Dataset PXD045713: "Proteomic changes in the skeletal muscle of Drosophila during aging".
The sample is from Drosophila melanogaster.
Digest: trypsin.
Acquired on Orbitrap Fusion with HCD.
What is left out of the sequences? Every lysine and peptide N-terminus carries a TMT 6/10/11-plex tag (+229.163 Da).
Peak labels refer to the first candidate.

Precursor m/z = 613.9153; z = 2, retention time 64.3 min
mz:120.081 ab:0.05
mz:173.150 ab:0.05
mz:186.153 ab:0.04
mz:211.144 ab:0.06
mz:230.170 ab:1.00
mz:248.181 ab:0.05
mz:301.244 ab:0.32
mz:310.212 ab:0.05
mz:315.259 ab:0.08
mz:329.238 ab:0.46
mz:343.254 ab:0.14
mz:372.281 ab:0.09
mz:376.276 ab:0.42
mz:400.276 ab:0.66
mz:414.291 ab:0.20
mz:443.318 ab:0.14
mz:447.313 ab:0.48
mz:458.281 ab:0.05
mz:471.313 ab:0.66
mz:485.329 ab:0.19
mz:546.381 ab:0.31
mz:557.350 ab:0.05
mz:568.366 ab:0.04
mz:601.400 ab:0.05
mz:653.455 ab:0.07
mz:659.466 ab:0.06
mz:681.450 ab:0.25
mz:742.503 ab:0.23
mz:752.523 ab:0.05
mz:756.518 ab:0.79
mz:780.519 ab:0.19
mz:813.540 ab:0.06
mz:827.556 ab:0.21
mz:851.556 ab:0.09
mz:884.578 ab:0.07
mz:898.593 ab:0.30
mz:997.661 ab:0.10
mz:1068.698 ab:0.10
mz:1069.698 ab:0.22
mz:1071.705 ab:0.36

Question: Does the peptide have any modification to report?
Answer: No.

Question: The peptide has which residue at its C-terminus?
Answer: K, lysine.

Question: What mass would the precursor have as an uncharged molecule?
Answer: 1225.816 Da. Working: subtract the proton mass 1.00728 from the m/z, then multiply by 2.

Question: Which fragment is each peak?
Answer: 211.14 -> PL internal, 230.17 -> intact tag, 301.24 -> a1, 310.21 -> PLV internal, 329.24 -> b1, 372.28 -> a2, 376.28 -> y1, 400.28 -> b2, 443.32 -> a3, 447.31 -> y2, 471.31 -> b3, 546.38 -> y3, 568.37 -> b4, 653.46 -> a5, 659.47 -> y4, 681.45 -> b5, 752.52 -> a6, 756.52 -> y5, 780.52 -> b6, 827.56 -> y6, 851.56 -> b7, 898.59 -> y7

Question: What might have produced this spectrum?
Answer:
#1 VAAPLVAK - 99%

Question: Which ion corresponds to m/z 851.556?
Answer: m/z 851.556 is identified as b7, representing the first 7 residues (VAAPLVA), charge 1+.

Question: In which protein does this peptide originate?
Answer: Cuticular protein 64Aa (Cpr64Aa, Q9VZG2), residues 40 to 47.

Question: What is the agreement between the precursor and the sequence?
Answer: Using the theoretical m/z of 613.9155, one obtains an error of -0.3 ppm.